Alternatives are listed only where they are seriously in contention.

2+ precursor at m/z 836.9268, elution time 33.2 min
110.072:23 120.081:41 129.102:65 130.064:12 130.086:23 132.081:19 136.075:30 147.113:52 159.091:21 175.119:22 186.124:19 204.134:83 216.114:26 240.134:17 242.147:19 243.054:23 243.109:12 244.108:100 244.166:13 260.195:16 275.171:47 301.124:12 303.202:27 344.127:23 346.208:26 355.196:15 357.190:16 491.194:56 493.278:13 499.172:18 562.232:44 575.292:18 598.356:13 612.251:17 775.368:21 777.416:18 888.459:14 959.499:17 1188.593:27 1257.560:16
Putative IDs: {"GWLQTQAIAEHYQK": 0.99}
Error: +1.3 ppm; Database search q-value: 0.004; Source protein: Uncharacterized protein (PCOR1329_LOCUS64377, A0ABN9W615); Measured neutral mass: 1671.839 Da
Ion assignments:
ion	m/z
y1	147.113
y2	275.171
y4	575.292
y6	775.368
y7	888.459
y8	959.499
y10	1188.593
b2	244.108
b3	357.190
y1-H2O	129.102
y1-NH3	130.086
a2	216.114
imm(H)	110.072
imm(Y)	136.075
imm(W)	159.091

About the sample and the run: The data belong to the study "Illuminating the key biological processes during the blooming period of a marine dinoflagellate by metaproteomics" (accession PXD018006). The sample analysed here came from Prorocentrum donghaiense. Recorded for this sample: material: cells (field phytoplankton); setting: coastal sea, dinoflagellate bloom area; extract: tryptic peptides, high-pH reversed-phase fraction. Proteins were cut into peptides with trypsin. Fragmentation: HCD; instrument: Q Exactive HF.